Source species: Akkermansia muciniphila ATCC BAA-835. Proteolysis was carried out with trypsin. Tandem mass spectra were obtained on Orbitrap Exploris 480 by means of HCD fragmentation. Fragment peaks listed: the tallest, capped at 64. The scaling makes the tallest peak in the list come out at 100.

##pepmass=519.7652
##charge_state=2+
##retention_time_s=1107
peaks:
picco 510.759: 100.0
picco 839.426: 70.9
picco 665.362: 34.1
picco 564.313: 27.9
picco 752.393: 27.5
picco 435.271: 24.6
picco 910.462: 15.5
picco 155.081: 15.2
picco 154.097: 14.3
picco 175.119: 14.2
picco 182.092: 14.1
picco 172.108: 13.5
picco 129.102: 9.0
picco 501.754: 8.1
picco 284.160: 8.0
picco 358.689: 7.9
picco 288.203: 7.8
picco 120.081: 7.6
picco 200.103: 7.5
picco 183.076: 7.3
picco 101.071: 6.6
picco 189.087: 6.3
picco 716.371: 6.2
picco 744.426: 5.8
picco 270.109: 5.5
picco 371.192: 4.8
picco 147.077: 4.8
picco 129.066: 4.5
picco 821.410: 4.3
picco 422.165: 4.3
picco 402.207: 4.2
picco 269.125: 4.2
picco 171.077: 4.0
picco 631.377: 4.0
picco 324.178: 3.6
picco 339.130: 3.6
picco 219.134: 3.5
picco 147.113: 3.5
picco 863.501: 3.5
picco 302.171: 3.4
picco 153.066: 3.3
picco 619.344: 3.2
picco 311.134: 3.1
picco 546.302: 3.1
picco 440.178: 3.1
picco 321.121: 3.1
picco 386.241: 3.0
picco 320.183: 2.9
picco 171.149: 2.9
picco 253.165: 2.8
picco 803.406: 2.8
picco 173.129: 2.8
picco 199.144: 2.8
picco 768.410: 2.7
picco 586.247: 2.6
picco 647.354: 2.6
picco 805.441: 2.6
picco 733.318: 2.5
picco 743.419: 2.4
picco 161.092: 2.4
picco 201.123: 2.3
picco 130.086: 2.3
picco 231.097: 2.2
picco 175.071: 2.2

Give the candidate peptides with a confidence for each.
#1 QASSTEFLR	99%

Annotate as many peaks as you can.
101.07 → a1+
120.08 → imm. F
147.08 → internal SS-CO
161.09 → internal ST-CO
171.08 → internal ST-H2O
172.11 → a2+
175.07 → internal SS
175.12 → y1+
182.09 → b2-H2O+
183.08 → b2-NH3+
189.09 → internal ST
200.10 → b2+
231.10 → internal TE
269.13 → b3-H2O+
270.11 → b3-NH3+
288.20 → y2+
324.18 → y5-H2O++
435.27 → y3+
510.76 → precursor-H2O++
546.30 → y4-H2O+
564.31 → y4+
586.25 → b6-H2O+
647.35 → y5-H2O+
665.36 → y5+
733.32 → b7-H2O+
752.39 → y6+
821.41 → y7-H2O+
839.43 → y7+
910.46 → y8+

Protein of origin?
TPR repeat-containing protein (Amuc_1776, B2UMN8), residues 490 to 498.

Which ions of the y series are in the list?
y1, y2, y3, y4, y5, y6, y7 and y8.

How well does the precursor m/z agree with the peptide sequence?
Referenced to the computed m/z of 519.7644, the error is +1.6 ppm.

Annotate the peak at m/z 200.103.
The peak at m/z 200.103 belongs to b2+, i.e. the first 2 residues (QA), charge 1+.